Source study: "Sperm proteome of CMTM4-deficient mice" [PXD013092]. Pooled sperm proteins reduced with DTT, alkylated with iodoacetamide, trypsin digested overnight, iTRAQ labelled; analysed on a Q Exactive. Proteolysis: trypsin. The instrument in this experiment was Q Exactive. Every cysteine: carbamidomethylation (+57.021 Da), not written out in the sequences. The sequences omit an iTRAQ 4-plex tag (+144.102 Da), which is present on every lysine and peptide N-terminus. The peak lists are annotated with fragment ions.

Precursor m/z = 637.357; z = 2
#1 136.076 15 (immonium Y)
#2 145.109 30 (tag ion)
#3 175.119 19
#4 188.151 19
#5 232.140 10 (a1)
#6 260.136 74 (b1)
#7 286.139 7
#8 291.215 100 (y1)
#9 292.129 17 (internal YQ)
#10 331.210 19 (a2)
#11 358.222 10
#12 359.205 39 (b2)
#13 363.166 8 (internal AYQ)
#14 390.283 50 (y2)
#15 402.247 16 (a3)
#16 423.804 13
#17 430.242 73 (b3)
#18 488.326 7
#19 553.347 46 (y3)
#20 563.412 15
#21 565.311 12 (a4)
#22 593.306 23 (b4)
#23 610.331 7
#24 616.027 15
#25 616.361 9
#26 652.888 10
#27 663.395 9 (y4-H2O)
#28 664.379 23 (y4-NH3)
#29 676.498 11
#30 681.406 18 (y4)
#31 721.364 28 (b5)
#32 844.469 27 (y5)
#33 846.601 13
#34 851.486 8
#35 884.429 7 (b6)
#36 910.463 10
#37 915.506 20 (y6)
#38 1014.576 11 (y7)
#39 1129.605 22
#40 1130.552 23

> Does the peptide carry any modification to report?
None.

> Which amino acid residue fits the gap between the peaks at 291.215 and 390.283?
Between the peaks lies a gap of 99.068, matching valine (V), for which the residue mass is 99.068.

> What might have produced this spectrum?
DVAYQYVK, secure

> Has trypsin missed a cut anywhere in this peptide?
Zero.

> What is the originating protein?
Single-stranded DNA-binding protein, mitochondrial (Ssbp1, Q9CYR0), residues 96 to 103.

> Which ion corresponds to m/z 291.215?
m/z 291.215 is assigned as y1, that is, the last residue (K), charge 1+.

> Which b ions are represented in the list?
b1, b2, b3, b4, b5 and b6.